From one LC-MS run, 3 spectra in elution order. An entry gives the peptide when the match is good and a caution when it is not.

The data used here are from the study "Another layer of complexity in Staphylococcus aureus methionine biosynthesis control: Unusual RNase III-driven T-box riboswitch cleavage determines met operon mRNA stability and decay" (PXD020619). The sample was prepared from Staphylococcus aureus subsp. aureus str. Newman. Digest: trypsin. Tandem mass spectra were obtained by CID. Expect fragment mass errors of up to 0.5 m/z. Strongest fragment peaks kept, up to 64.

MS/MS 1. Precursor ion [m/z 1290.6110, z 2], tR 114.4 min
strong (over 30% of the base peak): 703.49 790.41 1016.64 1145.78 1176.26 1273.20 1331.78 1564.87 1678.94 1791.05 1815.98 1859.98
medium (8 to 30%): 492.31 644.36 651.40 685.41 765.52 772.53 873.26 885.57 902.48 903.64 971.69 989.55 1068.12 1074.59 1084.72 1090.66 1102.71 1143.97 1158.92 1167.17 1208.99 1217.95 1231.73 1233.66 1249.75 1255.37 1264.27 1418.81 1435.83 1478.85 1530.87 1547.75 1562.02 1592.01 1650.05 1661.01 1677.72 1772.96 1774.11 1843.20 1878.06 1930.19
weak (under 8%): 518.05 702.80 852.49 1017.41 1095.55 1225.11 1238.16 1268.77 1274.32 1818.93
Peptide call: NN[Deamidated]GGGHLNHSLFWELLSPNSEEK (0.95)
Mass error: +1.3 ppm
From protein: Superoxide dismutase [Mn/Fe] 1 (sodA, P0A0J1)
Protein positions: 73-95
Precursor neutral mass: 2579.207 Da
Assignments: y21++ (1176.26), y7+ (790.41), b16+ (1791.05), y15+ (1815.98), b17-H2O+ (1859.98), y6+ (703.49), y10+ (1145.78), y14+ (1678.94), b14+ (1564.87), y9+ (1016.64), y11+ (1331.78), y12+ (1478.85), b12+ (1249.75), y13+ (1592.01), y16+ (1930.19), b13+ (1435.83), y8+ (903.64), b17+ (1878.06), b22++ (1217.95), b11+ (1102.71), y4+ (492.31), b16-H2O+ (1772.96), y22++ (1233.66), b10+ (989.55), b9+ (902.48), b8+ (765.52), y14-H2O+ (1661.01), y7-H2O+ (772.53), b14-NH3+ (1547.75), y18++ (1090.66), b13-NH3+ (1418.81), b7+ (651.40), b9-NH3+ or y8-H2O+ (885.57), y6-H2O+ (685.41), b12-H2O+ (1231.73), b11-H2O+ (1084.72), b10-H2O+ (971.69)

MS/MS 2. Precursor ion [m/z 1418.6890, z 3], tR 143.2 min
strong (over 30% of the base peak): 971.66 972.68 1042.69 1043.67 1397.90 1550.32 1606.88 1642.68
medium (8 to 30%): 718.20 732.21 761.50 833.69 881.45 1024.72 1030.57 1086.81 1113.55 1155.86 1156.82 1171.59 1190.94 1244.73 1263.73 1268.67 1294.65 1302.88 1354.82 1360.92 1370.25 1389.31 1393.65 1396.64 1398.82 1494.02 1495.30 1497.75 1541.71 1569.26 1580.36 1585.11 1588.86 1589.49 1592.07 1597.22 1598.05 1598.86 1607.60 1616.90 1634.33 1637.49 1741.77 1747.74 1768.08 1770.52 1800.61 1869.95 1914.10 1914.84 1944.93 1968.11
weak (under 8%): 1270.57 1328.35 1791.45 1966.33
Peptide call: TTDVTGVVHLPEGTEMVM[Oxidation]PGDN[Deamidated]VEMTVELIAPIAIEDGTR (0.35) / TTDVTGVVHLPEGTEM[Oxidation]VMPGDN[Deamidated]VEMTVELIAPIAIEDGTR (0.20) / TTDVTGVVHLPEGTEMVMPGDN[Deamidated]VEM[Oxidation]TVELIAPIAIEDGTR (0.10)
Precursor neutral mass: 4253.045 Da
Assignments (first sequence): y10+ (1042.69), b30++ (1606.88), y9+ (971.66), b31++ (1642.68), y10+ iso1 (1043.67), b29++ (1550.32), y9+ iso1 (972.68), y13+ (1397.90), b18+ (1914.10), y13+ iso1 (1398.82), y15+ (1598.05), y7+ (761.50), y11+ (1155.86), y11+ iso1 (1156.82), b28++ (1494.02), y32++ (1741.77), y23++ (1244.73), b24++ (1263.73), b33++ (1747.74), y10-H2O+ (1024.72)

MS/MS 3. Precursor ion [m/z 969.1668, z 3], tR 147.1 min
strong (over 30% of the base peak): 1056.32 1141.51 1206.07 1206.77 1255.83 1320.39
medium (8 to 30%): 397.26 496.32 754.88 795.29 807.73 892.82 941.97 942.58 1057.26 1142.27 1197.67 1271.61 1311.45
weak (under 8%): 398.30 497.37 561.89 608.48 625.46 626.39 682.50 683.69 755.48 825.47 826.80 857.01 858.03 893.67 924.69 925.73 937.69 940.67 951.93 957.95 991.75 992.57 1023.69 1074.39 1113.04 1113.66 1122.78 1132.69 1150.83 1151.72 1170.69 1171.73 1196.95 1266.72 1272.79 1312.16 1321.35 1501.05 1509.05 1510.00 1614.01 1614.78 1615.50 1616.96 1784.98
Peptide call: [Delta:H(2)C(2)]-IQEVEGLEVVAVNDLTDDDMLAHLLK (0.85)
Mass error: -0.2 ppm
Precursor neutral mass: 2904.479 Da
Assignments: y22++ (1206.07), y21++ (1141.51), y19++ (1056.32), y16++ (892.82), y17++ (941.97), b3+ (397.26), y14++ (807.73), b4+ (496.32), b7+ (795.29), y11+ (1271.61), b6+ (682.50), y15++ (857.01), b10+ (1122.78), b15-H2O+ (1616.96), y10+ (1170.69), b8+ (924.69), y11+ iso1 (1272.79), y18++ (991.75), y8+ (940.67), y14+ (1614.01), b5+ (625.46), y7+ (825.47), b3+ iso1 (398.30), b4+ iso1 (497.37), b8+ iso1 (925.73), b9+ (1023.69)